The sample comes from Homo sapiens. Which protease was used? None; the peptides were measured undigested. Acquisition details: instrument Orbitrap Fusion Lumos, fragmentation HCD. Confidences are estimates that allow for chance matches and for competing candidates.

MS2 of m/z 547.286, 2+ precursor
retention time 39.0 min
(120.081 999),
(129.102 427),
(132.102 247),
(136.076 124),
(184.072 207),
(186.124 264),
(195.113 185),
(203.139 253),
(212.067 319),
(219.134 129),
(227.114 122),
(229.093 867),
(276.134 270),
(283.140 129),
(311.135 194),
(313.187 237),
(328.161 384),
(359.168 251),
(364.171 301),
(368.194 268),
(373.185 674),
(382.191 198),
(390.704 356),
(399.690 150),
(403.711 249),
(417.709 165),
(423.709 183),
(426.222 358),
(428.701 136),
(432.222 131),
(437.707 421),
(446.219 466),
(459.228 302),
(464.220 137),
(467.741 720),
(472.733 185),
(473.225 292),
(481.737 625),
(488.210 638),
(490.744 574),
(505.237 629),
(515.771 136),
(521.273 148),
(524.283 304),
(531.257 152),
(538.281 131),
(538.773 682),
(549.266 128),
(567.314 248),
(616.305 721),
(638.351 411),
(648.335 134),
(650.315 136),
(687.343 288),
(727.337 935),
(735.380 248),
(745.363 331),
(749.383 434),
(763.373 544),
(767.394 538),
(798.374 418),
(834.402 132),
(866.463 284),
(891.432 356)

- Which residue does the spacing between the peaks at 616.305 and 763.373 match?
  Difference 147.068, in line with phenylalanine (F) (residue mass 147.068).

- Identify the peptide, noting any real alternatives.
  SRDEKFQAL 99%

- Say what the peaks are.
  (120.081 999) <imm F>,
(129.102 427) <n/a>,
(132.102 247) <y1>,
(136.076 124) <n/a>,
(184.072 207) <n/a>,
(186.124 264) <n/a>,
(195.113 185) <n/a>,
(203.139 253) <y2>,
(212.067 319) <n/a>,
(219.134 129) <n/a>,
(227.114 122) <b2-17>,
(229.093 867) <n/a>,
(276.134 270) <n/a>,
(283.140 129) <n/a>,
(311.135 194) <n/a>,
(313.187 237) <y3-18>,
(328.161 384) <n/a>,
(359.168 251) <b3>,
(364.171 301) <n/a>,
(368.194 268) <n/a>,
(373.185 674) <b6-18(2+)>,
(382.191 198) <b6(2+)>,
(390.704 356) <n/a>,
(399.690 150) <n/a>,
(403.711 249) <n/a>,
(417.709 165) <n/a>,
(423.709 183) <n/a>,
(426.222 358) <n/a>,
(428.701 136) <n/a>,
(432.222 131) <n/a>,
(437.707 421) <b7-17(2+)>,
(446.219 466) <b7(2+)>,
(459.228 302) <n/a>,
(464.220 137) <n/a>,
(467.741 720) <n/a>,
(472.733 185) <b8-18(2+)>,
(473.225 292) <b8-17(2+)>,
(481.737 625) <b8(2+)>,
(488.210 638) <b4>,
(490.744 574) <n/a>,
(505.237 629) <n/a>,
(515.771 136) <n/a>,
(521.273 148) <n/a>,
(524.283 304) <n/a>,
(531.257 152) <n/a>,
(538.281 131) <parent-18(2+)>,
(538.773 682) <parent-17(2+)>,
(549.266 128) <n/a>,
(567.314 248) <n/a>,
(616.305 721) <b5>,
(638.351 411) <n/a>,
(648.335 134) <n/a>,
(650.315 136) <n/a>,
(687.343 288) <n/a>,
(727.337 935) <n/a>,
(735.380 248) <a6>,
(745.363 331) <b6-18>,
(749.383 434) <n/a>,
(763.373 544) <b6>,
(767.394 538) <n/a>,
(798.374 418) <n/a>,
(834.402 132) <n/a>,
(866.463 284) <n/a>,
(891.432 356) <b7>

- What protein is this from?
  ATP-dependent RNA helicase DDX19A (DDX19A, Q9NUU7), residues 315 to 323; it is shared, with other genes numbering 1.

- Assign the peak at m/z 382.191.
  The signal at m/z 382.191 corresponds to b6(2+), namely the first 6 residues (SRDEKF), charge 2+.

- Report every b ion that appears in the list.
  b3, b4, b5, b6, b7 and b8.